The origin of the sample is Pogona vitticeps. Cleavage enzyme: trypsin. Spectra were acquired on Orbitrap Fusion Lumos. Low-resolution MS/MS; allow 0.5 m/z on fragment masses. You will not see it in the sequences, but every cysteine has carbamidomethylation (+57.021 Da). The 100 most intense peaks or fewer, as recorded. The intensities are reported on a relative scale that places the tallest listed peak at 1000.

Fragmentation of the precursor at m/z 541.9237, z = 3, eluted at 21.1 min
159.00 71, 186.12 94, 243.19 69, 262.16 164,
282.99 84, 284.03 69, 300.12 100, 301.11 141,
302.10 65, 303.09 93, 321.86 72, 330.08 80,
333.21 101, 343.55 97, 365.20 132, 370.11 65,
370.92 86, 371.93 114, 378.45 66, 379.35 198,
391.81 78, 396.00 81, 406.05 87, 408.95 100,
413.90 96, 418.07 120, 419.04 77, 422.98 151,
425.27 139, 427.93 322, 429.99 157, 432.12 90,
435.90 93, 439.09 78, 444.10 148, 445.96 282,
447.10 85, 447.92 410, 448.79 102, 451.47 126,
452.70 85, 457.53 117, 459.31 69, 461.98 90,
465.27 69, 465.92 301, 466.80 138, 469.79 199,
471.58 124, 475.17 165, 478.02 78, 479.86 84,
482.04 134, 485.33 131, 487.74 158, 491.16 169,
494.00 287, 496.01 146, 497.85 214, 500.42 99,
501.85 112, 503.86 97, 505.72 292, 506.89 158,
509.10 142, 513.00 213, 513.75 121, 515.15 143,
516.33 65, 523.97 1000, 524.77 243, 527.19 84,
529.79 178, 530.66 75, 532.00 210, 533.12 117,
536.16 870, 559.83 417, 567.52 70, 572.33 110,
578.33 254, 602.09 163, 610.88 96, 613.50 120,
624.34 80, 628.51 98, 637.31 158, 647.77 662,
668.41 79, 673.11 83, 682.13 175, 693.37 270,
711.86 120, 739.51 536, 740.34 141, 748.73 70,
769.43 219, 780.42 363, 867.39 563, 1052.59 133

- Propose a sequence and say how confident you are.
  SGGKGGKGGASSDSSAADK
Certainty: firm

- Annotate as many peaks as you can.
  y2: 262.16
y3: 333.21
y5: 491.16
y6: 578.33
y7: 693.37
y8: 780.42
y9: 867.39
y10++: 469.79
y12: 1052.59
y15++: 647.77
y16++: 711.86
b7: 572.33
b10++: 379.35
b11++: 422.98
b13++: 523.97
b14++: 567.52
b17++: 682.13
b18++: 739.51
b9-H2O: 668.41
precursor-H2O+++: 536.16

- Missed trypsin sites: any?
  n = 2; after K4 and K7.